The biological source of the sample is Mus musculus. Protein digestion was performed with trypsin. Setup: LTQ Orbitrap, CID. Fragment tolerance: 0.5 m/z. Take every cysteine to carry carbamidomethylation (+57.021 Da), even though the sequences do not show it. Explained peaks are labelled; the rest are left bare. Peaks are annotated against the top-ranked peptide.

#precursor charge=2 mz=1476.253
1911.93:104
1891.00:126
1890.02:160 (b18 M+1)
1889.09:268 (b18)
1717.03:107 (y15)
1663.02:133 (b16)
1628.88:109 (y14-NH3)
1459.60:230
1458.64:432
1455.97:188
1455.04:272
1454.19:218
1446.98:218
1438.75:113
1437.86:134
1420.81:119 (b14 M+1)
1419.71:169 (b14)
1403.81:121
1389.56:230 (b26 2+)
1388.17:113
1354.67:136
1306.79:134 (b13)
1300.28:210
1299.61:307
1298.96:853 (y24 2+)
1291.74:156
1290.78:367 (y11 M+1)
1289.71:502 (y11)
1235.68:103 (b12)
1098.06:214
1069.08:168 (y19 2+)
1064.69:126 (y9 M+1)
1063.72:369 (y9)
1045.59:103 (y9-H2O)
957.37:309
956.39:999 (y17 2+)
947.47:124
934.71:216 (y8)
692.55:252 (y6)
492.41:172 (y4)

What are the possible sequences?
{"ILEMGITGPEGHALSRPEELEAEAVFR": 0.99}

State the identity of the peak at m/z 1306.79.
The m/z 1306.79 peak is b13, meaning the first 13 residues (ILEMGITGPEGHA), charge 1+.

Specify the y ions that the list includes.
y4, y6, y8, y9, y11, y15, y17, y19 and y24.

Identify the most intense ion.
m/z 956.39 is y17 2+: the last 17 residues (GHALSRPEELEAEAVFR), charge 2+.